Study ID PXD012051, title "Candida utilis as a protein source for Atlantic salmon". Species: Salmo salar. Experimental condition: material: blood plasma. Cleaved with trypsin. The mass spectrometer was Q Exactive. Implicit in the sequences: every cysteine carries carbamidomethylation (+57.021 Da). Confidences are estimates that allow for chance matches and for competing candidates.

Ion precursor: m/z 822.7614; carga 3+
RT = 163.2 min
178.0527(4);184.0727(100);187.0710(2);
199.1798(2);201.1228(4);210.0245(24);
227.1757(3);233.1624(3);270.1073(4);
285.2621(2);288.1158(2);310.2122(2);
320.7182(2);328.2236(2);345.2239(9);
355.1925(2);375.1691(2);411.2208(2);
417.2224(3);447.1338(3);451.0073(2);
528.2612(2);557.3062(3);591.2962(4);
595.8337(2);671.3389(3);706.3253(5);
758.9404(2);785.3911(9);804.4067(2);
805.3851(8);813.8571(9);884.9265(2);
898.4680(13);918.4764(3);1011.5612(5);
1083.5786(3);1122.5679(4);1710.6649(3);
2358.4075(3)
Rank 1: DATMSILDIGLLTGFIVDTDDLK
Est. probability: 0.90
Alternative assignments: none close
Modified residues: none
Formula: C109H180N24O38S
Calculated mass: 2465.2611 Da
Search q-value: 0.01
Order not fixed by the main ion series: D1-A2, M4-T13, G14-F15, T19-K23
Assigned peaks: 187.0710: b2 | 270.1073: b3-H2O | 288.1158: b3 | 591.2962: y5 | 706.3253: y6 | 805.3851: y7 | 918.4764: y8 | 1122.5679: y10